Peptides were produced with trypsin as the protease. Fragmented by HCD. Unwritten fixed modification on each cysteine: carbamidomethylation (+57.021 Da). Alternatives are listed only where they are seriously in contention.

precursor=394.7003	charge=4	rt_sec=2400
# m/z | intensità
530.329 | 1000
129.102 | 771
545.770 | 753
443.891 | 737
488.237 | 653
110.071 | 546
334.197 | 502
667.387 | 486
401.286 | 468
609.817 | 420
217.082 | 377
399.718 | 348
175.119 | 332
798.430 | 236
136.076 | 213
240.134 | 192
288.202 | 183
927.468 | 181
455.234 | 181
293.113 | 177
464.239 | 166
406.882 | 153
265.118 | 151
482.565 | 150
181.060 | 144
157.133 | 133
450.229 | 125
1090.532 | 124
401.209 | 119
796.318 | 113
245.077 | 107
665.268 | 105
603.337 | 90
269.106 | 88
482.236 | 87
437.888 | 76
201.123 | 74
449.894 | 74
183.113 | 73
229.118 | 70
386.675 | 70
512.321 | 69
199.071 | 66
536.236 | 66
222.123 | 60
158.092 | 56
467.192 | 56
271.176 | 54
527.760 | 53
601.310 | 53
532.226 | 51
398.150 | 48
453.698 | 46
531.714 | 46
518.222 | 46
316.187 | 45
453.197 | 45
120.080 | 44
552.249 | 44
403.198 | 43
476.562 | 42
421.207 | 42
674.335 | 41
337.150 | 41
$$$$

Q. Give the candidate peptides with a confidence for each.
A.
#1 LDQ[Deamidated]KYEMHELLR 99%

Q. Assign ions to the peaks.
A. y4 = 530.329 | y8^2+ = 545.770 | y11^3+ = 488.237 | imm(H) = 110.071 | y5^2+ = 334.197 | y5 = 667.387 | y3 = 401.286 | y9^2+ = 609.817 | int. DQ[Deamidated]-CO = 217.082 | y6^2+ = 399.718 | y1 = 175.119 | y6 = 798.430 | imm(Y) = 136.076 | y2 = 288.202 | y7 = 927.468 | y7-H2O^2+ = 455.234 | int. YE = 293.113 | y7^2+ = 464.239 | y9^3+ = 406.882 | int. YE-CO = 265.118 | y8 = 1090.532 | int. DQ[Deamidated] = 245.077 | int. MH = 269.106 | a2 = 201.123 | y10^3+ = 449.894 | b2 = 229.118 | y4-H2O = 512.321 | int. DQ[Deamidated]KY = 536.236 | y1-NH3 = 158.092 | y2-NH3 = 271.176 | y9-NH3^2+ = 601.310 | int. EMH = 398.150 | int. KYEM = 552.249 | int. Q[Deamidated]KY = 421.207 | y10^2+ = 674.335

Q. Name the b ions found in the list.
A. b2.